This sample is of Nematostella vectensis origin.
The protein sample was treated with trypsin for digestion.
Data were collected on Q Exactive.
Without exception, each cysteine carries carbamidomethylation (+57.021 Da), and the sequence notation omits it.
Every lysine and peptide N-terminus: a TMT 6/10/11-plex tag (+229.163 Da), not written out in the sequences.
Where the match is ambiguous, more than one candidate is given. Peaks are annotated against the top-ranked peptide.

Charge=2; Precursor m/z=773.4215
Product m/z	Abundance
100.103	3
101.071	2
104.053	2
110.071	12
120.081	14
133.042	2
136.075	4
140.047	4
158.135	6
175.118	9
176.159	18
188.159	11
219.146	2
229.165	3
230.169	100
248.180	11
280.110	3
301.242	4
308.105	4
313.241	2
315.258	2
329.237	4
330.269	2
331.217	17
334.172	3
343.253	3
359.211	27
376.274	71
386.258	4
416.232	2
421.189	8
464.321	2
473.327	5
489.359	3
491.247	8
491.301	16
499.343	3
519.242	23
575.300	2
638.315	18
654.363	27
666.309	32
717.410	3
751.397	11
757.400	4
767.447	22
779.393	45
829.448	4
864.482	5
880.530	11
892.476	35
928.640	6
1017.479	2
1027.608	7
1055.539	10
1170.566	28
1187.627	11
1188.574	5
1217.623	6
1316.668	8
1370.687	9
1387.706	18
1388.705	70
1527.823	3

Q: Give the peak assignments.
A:
376.274 → y1 +K
491.301 → y2 +D
654.363 → y3 +Y
767.447 → y4 +L
880.530 → y5 +L
1027.608 → y6 +F
1187.627 → y7 +C
359.211 → b1 +E
519.242 → b2 +C
666.309 → b3 +F
779.393 → b4 +L
892.476 → b5 +L
1055.539 → b6 +Y
1170.566 → b7 +D
331.217 → a1
491.247 → a2
638.315 → a3
751.397 → a4
864.482 → a5
280.110 → CF-CO internal
308.105 → CF internal
421.189 → CFL internal
120.081 → immonium F
133.042 → immonium C(cam)
136.075 → immonium Y
230.169 → tag ion

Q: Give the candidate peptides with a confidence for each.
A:
- ECFLLYDK - 0.99

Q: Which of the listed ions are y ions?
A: y1, y2, y3, y4, y5, y6 and y7.